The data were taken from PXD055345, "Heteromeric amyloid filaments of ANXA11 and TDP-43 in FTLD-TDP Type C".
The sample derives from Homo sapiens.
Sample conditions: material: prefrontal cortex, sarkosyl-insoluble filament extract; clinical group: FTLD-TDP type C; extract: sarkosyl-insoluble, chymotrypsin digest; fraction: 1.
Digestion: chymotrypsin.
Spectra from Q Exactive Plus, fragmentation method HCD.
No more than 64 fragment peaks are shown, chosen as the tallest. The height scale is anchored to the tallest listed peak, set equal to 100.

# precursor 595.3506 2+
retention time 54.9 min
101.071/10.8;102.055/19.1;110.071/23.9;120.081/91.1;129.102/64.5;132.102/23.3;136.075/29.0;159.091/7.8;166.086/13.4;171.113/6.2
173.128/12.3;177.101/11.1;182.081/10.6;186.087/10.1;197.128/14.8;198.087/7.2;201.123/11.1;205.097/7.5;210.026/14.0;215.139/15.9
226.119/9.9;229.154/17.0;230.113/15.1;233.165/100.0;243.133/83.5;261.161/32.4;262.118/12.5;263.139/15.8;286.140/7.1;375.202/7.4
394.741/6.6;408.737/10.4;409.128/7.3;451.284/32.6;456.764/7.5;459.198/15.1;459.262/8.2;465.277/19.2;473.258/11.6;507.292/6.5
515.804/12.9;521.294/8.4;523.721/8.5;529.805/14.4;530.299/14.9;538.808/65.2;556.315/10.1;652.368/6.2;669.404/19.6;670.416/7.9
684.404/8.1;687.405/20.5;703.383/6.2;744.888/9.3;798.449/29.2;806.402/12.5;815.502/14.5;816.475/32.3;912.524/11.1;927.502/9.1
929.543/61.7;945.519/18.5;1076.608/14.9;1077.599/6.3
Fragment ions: 101.071 [immonium Q]; 102.055 [immonium E]; 120.081 [immonium F]; 132.102 [y_1]; 186.087 [int GQ]; 233.165 [a_2]; 243.133 [y_2-18]; 261.161 [b_2]; 262.118 [int FN]; 375.202 [b_3]; 408.737 [b_7^2+]; 456.764 [b_8-17^2+]; 465.277 [b_8^2+]; 521.294 [b_9-17^2+]; 529.805 [b_9^2+]; 530.299 [y_9-17^2+]; 538.808 [y_9^2+]; 669.404 [y_6-18]; 670.416 [b_6-18]; 687.405 [y_6]; 798.449 [b_7-18]; 815.502 [y_7]; 816.475 [b_7]; 912.524 [b_8-17]; 929.543 [b_8]; 1076.608 [y_9]
Proposed peptide: IFNKKGQIEL
Match confidence: 99%
Modified residues: none; Molecular formula: C55H92N14O15; Precursor error: -0.0 ppm; Explained intensity: 59%; Backbone bonds with an ion: 7 of 9; Protein: Alkyldihydroxyacetonephosphate synthase, peroxisomal (AGPS, O00116); Residues: 104-113; Residues the ladder does not order: K5-Q7